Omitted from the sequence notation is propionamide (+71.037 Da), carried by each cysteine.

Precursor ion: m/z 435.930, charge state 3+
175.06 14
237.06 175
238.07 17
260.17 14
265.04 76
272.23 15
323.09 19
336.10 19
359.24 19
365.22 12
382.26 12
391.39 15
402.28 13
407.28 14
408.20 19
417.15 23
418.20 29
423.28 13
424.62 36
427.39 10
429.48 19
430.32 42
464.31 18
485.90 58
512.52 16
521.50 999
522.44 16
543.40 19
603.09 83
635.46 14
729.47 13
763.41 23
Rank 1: TYALKDAIAVLK, 0.99
Mods: none | Calculated mass: 1304.7704 Da | Intensity explained: 78% | Bonds covered: 6 of 11
Peak assignments:
237.06	a2
265.04	b2
430.32	y4
485.90	y9 2+
521.50	y10 2+
603.09	y11 2+
729.47	y7
763.41	b7

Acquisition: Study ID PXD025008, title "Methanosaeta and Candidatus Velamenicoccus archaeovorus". Recorded for this sample: run type: fraction series; organism: Methanosaeta and Candidatus Velamenicoccus archaeovorus (enrichment culture); material: cells; medium: methanogenic medium with limonene as carbon source; fraction: gel slice 10. Proteolytic enzyme: trypsin. MS/MS on LTQ Orbitrap Velos, fragmentation by CID. Fragments were measured at unit resolution, so match them within 0.5 m/z.